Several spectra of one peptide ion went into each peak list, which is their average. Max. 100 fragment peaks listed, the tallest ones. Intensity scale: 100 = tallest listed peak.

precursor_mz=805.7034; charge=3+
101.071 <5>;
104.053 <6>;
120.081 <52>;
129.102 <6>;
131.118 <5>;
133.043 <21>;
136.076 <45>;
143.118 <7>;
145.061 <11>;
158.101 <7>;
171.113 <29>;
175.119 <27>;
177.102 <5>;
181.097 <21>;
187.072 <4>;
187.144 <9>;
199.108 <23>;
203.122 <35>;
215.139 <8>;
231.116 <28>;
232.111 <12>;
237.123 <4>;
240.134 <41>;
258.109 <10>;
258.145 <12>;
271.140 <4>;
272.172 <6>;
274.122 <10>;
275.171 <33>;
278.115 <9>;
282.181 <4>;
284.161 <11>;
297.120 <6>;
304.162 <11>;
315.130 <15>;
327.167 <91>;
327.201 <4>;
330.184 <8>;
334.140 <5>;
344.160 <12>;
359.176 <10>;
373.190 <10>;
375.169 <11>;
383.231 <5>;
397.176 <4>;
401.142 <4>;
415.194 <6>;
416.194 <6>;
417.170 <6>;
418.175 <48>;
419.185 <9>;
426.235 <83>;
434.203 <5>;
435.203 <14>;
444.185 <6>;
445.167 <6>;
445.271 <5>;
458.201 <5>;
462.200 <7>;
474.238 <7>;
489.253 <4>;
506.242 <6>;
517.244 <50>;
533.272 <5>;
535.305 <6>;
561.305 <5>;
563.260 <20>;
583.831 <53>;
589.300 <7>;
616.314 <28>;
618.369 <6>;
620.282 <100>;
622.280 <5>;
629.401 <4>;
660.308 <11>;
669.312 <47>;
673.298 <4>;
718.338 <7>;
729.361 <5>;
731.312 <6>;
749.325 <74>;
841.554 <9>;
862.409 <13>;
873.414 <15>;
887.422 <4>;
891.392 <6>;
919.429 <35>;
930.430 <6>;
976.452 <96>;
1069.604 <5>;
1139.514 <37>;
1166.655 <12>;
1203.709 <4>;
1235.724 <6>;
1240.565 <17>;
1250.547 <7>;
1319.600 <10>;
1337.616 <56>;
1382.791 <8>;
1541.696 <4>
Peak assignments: 175.119 = y1 +R; 304.162 = y2 +E; 435.203 = y3 +M; 506.242 = y4 +A; 563.260 = y5 +G; 620.282 = y6 +G; 749.325 = y7 +E; 862.409 = y8 +L; 919.429 = y9 +G; 976.452 = y10 +G; 1139.514 = y11 +Y; 1240.565 = y12 +T; 1337.616 = y13 +P; 669.312 = y13 2+; 1541.696 = y15 +GF; 215.139 = b2 +TL; 375.169 = b3 +C[Carbamidomethyl]; 474.238 = b4 +V; 418.175 = y3-NH3; 731.312 = y7-H2O; 1319.600 = y13-H2O; 660.308 = y13-H2O 2+; 187.144 = a2; 143.118 = GL-CO internal; 171.113 = GL internal; 181.097 = PT-H2O internal; 187.072 = EG internal; 199.108 = PT internal; 274.122 = LC[Carbamidomethyl] internal; 278.115 = YGG internal; 315.130 = EGGA internal; 327.201 = VVQ internal; 359.176 = C[Carbamidomethyl]VV internal; 373.190 = LC[Carbamidomethyl]V internal; 589.300 = PTYGGL internal; 101.071 = imm. Q; 104.053 = imm. M; 120.081 = imm. F; 133.043 = imm. C(cam); 136.076 = imm. Y; 419.185 = y3-NH3 isotope
Potential peptides:
1) TLC[Carbamidomethyl]VVQE[Carboxy]GFPTYGGLEGGAMER (very strong, 99%)
Mods: carbamidomethylation on C3 and carboxylation on E7
Theoretical neutral mass: 2414.0882 Da
Cleavages seen: 17 of 21
From protein: Tryptophanase (tnaA, P0A853)
Residues: 296-317
Protein's organism: Escherichia coli
Order not shown by the fragments: T1-L2, V5-E7, G8-F9

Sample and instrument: Sample origin: Escherichia coli. Spectra were acquired by HCD fragmentation.